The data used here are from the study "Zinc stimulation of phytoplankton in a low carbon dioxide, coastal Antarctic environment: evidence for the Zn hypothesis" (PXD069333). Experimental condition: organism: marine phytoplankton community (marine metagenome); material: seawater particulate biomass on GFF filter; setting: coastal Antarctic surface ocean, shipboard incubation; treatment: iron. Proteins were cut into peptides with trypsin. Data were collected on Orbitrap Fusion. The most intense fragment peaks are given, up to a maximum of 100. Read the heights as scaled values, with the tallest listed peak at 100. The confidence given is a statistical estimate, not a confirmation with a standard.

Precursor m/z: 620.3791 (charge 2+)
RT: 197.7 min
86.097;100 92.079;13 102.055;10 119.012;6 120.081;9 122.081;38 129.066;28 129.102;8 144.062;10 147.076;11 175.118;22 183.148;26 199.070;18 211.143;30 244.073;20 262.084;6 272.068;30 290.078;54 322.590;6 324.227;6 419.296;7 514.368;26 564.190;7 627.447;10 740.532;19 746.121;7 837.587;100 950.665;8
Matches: {"EC[Carbamidomethyl]LPLIILLR": 0.99}
Modifications: carbamidomethylation on C2 | Calculated monoisotopic mass: 1238.7421 Da | Precursor error: +1.3 ppm | Intensity explained: 72% | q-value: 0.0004 | Neutral mass: 1238.744 Da
Fragment assignments: 175.118 -> y1, 514.368 -> y4, 627.447 -> y5, 740.532 -> y6, 837.587 -> y7, 419.296 -> y7²⁺, 950.665 -> y8, 290.078 -> b2, 272.068 -> b2-H2O, 102.055 -> a1, 262.084 -> a2, 183.148 -> int LP-CO, 211.143 -> int LP, 324.227 -> int LPL, 86.097 -> imm L/I